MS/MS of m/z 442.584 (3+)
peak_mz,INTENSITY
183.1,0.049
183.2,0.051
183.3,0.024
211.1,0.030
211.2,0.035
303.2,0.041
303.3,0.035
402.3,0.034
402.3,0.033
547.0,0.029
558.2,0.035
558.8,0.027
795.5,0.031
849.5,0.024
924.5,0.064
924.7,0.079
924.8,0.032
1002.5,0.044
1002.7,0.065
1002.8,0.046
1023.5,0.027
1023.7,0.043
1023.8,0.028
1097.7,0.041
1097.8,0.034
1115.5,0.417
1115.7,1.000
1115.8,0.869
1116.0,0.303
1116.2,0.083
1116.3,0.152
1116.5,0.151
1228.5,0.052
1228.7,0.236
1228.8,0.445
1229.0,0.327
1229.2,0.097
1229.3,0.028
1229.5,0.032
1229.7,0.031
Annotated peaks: y3+ +AGR at 303.2, y4+ +V at 402.3, y9+ at 1002.7, y10+ +L at 1115.7, y11+ +L at 1228.8, b2+ +PL at 211.2, b7+ at 795.5, b8+ +E at 924.7, b9+ +V at 1023.7, y10-H2O+ at 1097.7, a2+ at 183.2
Plausible peptides:
1. PLLRPMSEVAGR | 95%
Molecular formula: C57H100N18O16S
Theoretical neutral mass: 1324.7285 Da
Intensity explained: 36%
Bond coverage: 6 of 11
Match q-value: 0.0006
Protein match: Alanine dehydrogenase (ald, A0AAE2JTL9)
Termini: one end was not made by the enzyme

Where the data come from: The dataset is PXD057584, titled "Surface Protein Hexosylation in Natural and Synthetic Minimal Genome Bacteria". Species listed for the study: Mycoplasmoides genitalium G37 and Mycoplasma mycoides subsp. capri str. GM12. Conditions of this sample: strain: JCVI-Syn3A; material: membrane-enriched cell fraction; genotype: synthetic minimal genome; medium: SP4 medium with 3 mg/mL maltose; time: stationary phase; extract: trypsin/Lys-C digest, C18 cleanup. Proteins were proteolysed with trypsin. Instrument used: LTQ Orbitrap Velos Pro. MS2 resolution: low (0.5 m/z tolerance).